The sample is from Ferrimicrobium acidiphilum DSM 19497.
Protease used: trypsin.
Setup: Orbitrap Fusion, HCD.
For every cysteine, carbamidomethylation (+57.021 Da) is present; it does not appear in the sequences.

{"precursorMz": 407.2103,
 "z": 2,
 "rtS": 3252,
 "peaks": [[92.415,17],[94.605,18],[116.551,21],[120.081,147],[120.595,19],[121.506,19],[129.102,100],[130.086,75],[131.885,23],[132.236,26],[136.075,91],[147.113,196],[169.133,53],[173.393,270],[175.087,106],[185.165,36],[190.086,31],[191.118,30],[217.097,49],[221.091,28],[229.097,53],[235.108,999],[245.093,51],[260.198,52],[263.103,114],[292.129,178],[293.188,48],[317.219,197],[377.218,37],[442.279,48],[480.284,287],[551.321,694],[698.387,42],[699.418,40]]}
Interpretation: DFAYGLK 99%
PTMs: none; Elemental formula: C39H56N8O11; Monoisotopic mass: 812.4069 Da; Mass error: -1.0 ppm; Bond coverage: 6 of 6; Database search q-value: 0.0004; Protein match: Large ribosomal subunit protein uL10 (rplJ, A0A0D8FWM3); Protein positions: 161-167; Organism: Ferrimicrobium acidiphilum; Measured neutral mass: 812.406 Da
Peak identities: 120.08 = immonium F | 129.10 = y1-H2O+ | 130.09 = y1-NH3+ | 136.08 = immonium Y | 147.11 = y1+ | 221.09 = int. YG | 235.11 = a2+ | 245.09 = b2-H2O+ | 260.20 = y2+ | 263.10 = b2+ | 292.13 = int. AYG | 317.22 = y3+ | 480.28 = y4+ | 551.32 = y5+ | 698.39 = y6+